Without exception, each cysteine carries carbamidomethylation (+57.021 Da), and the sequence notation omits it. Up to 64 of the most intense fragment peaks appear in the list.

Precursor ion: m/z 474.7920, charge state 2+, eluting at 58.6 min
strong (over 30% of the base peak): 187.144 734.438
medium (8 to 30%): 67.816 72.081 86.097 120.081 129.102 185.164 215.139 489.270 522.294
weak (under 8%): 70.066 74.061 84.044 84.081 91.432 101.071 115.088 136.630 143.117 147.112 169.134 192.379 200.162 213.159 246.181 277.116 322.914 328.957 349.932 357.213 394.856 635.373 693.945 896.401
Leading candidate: TIVIFEVK (near certain, 98%)
Monoisotopic mass: 947.5692 Da; Error: +0.3 ppm; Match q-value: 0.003
Peak labels: 72.081 (Imm-V) | 74.061 (a1) | 84.044 (Imm-E-H2O) | 84.081 (Imm-K-NH3) | 86.097 (Imm-L/I) | 120.081 (Imm-F) | 129.102 (y1-H2O) | 147.112 (y1) | 185.164 (int(IV-CO)) | 187.144 (a2) | 213.159 (int(IV)) | 215.139 (b2) | 246.181 (y2) | 277.116 (int(FE)) | 357.213 (y3-H2O) | 489.270 (int(VIFE)) | 522.294 (y4) | 635.373 (y5) | 734.438 (y6)

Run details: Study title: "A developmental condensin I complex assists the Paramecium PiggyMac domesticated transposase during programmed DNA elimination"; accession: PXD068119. Sample organism: Paramecium tetraurelia. Protein cleavage by trypsin. What were the spectra measured on? timsTOF Pro 2.